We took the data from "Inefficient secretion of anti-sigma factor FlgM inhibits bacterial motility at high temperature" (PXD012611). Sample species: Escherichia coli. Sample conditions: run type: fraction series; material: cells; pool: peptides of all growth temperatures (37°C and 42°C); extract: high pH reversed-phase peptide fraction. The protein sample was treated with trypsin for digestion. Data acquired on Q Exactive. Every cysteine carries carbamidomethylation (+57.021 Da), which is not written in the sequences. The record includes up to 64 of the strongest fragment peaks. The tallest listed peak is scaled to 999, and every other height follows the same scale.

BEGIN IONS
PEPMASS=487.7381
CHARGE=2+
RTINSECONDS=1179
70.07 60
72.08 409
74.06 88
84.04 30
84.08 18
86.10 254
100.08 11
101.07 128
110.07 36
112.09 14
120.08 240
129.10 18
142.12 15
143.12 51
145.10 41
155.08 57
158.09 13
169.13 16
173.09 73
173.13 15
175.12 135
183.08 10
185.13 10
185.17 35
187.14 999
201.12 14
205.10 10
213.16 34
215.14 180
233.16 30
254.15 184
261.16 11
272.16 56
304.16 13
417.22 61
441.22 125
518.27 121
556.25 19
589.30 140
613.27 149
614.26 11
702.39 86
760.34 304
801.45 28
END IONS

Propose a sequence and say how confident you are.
{"TLFGDHER": 0.99}

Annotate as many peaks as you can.
175.12 y1; 304.16 y2; 441.22 y3; 556.25 y4; 613.27 y5; 760.34 y6; 215.14 b2; 158.09 y1-NH3; 74.06 a1; 187.14 a2; 205.10 internal FG; 233.16 internal LF-CO; 261.16 internal LF; 84.04 imm E-H2O; 86.10 imm L/I; 110.07 imm H; 112.09 imm R-NH3; 120.08 imm F
Probably mixed in: ATVLATGGAGR [z=2] - 173.09 b2; 272.16 b3; 417.22 y5; 518.27 y6; 589.30 y7; 702.39 y8